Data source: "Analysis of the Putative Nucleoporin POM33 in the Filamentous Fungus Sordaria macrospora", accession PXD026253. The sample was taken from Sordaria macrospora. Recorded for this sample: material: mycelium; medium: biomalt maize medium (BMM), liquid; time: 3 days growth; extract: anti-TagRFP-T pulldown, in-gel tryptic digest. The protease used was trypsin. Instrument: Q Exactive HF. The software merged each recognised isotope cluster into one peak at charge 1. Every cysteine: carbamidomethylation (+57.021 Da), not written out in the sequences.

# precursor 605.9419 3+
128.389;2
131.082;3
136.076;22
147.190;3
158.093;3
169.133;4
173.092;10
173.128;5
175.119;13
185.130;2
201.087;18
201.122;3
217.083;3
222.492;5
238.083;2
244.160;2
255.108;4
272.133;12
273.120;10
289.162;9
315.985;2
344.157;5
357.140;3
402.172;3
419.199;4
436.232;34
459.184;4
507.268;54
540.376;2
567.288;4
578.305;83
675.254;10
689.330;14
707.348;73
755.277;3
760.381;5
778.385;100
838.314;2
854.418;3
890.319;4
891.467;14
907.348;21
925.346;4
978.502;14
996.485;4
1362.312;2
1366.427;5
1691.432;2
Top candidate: ESEQSNYSM(ox)HPVVHR, probability 90%
Backbone bonds with an ion: 5 of 14 | Protein: Kinesin light chain (SMACR_09688, A0A8S8ZKQ3) | Position in protein: 701-715 | Measured neutral mass: 1814.804 Da | Stretches of unproven order: E1-S2, E3-N6, M9-H14
Peaks accounted for:
128.389;2 n/a
131.082;3 n/a
136.076;22 immonium Y
147.190;3 n/a
158.093;3 y1-NH3
169.133;4 n/a
173.092;10 n/a
173.128;5 n/a
175.119;13 y1
185.130;2 n/a
201.087;18 n/a
201.122;3 n/a
217.083;3 b2
222.492;5 n/a
238.083;2 n/a
244.160;2 n/a
255.108;4 n/a
272.133;12 n/a
273.120;10 n/a
289.162;9 n/a
315.985;2 n/a
344.157;5 n/a
357.140;3 n/a
402.172;3 n/a
419.199;4 n/a
436.232;34 n/a
459.184;4 n/a
507.268;54 n/a
540.376;2 n/a
567.288;4 n/a
578.305;83 n/a
675.254;10 b6
689.330;14 n/a
707.348;73 n/a
755.277;3 n/a
760.381;5 n/a
778.385;100 n/a
838.314;2 b7
854.418;3 n/a
890.319;4 n/a
891.467;14 y7
907.348;21 b8-H2O
925.346;4 b8
978.502;14 y8
996.485;4 n/a
1362.312;2 n/a
1366.427;5 n/a
1691.432;2 n/a